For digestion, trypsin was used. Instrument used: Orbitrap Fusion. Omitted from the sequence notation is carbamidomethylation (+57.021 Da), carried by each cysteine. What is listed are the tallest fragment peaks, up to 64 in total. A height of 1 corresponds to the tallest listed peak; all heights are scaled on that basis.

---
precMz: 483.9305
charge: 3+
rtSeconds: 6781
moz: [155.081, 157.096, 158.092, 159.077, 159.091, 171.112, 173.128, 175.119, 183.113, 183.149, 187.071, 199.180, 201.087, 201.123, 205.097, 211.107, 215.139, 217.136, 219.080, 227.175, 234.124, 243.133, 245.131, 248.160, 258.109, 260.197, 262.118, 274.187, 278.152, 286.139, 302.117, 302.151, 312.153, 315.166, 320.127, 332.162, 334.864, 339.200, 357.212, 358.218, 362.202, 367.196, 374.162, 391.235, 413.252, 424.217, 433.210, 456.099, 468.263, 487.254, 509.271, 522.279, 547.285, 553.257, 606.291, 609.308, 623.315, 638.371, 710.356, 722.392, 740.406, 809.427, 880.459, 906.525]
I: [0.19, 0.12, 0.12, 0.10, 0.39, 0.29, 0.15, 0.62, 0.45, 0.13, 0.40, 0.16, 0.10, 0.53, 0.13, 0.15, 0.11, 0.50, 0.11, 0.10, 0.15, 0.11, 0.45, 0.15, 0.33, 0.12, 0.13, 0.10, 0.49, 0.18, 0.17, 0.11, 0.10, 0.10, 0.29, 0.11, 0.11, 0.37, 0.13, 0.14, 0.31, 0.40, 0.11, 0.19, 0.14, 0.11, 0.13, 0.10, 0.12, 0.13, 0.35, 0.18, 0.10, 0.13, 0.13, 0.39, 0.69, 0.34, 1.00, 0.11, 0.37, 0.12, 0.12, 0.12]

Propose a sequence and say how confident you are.
MLLEIGAVNFNTK (high)

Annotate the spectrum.
  623.315 y5
  217.136 a2
  245.131 b2
  509.271 y4
  362.202 y3
  248.160 y2
  358.218 b3
  606.291 y5-NH3
  487.254 b4
  722.392 y6
Further peaks fit a co-eluting peptide: EVGVGEAVTSMLMK, charge 3, m/z 484.25; its peaks: y2 278.152, b3 286.139, y3 391.235, y4 522.279, y5 609.308, y6 710.356, y7 809.427, y8 880.459